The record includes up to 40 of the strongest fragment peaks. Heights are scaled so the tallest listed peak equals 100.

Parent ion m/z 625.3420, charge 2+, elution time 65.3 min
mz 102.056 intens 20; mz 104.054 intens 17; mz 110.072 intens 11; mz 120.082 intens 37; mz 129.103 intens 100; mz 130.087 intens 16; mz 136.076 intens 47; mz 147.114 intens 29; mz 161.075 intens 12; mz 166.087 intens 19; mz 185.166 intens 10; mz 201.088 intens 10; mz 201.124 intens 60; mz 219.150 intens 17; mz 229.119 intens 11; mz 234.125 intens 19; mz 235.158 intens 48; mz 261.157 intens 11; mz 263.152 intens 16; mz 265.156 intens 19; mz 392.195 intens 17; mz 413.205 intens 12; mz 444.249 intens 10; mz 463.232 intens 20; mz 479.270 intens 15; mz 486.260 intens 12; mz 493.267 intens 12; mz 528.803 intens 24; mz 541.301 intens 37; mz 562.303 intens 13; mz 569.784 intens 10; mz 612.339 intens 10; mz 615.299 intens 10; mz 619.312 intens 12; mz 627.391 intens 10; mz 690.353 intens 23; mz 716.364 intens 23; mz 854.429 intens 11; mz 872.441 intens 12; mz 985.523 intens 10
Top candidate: KLEDEKEIVF [secure]
Modifications: none | Theoretical neutral mass: 1248.6602 Da | Precursor mass error: +7.4 ppm | Cleavages seen: 5 of 9 | Residues whose order the peaks leave open: K1-D4, K6-E7
Peak assignments: 166.087 -> y1 | 265.156 -> y2 | 486.260 -> b4 | 615.299 -> b5 | 872.441 -> b7 | 985.523 -> b8 | 493.267 -> b8²⁺ | 854.429 -> b7-H2O | 102.056 -> Imm-E | 120.082 -> Imm-F

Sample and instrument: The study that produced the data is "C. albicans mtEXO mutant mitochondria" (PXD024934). organism=Candida albicans. Sample details: material: isolated mitochondria; extract: FASP trypsin digest. The peptides come from proteins digested with trypsin. Acquired on LTQ Orbitrap Elite with HCD.